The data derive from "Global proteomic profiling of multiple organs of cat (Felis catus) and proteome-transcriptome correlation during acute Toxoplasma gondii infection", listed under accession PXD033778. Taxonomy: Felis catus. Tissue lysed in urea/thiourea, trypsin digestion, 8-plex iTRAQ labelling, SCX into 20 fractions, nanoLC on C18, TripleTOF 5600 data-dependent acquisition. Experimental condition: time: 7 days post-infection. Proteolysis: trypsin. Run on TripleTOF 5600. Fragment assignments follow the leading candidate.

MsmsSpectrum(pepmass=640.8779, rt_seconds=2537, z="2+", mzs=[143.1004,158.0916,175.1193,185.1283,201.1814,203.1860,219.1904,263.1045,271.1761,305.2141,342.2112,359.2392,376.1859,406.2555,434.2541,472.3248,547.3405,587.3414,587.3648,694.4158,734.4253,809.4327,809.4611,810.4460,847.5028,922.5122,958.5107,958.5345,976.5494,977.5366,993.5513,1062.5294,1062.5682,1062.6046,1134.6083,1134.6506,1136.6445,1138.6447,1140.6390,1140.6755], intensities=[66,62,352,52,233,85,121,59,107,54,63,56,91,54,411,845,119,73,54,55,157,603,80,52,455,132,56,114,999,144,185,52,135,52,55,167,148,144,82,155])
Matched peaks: 175.1193 (y1), 359.2392 (y3), 472.3248 (y4), 587.3414 (y5), 734.4253 (y6), 847.5028 (y7), 434.2541 (b1), 547.3405 (b2), 694.4158 (b3), 809.4327 (b4), 922.5122 (b5), 993.5513 (b6), 158.0916 (y1-NH3), 271.1761 (y2-NH3), 342.2112 (y3-NH3), 406.2555 (a1), 185.1283 (int. LA), 263.1045 (int. FD), 376.1859 (int. LFD), 305.2141 (cleaved tag)
ID: (itraq8)-ELFDLALR
Estimated confidence: firm
Mods: an iTRAQ 8-plex tag on the N-terminus; Monoisotopic mass: 1279.7443 Da; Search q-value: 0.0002; Protein match: Cytoplasmic FMR1-interacting protein (CYFIP2, A0ABI7WWW9); Residues: 445-452; Taxon: Felis catus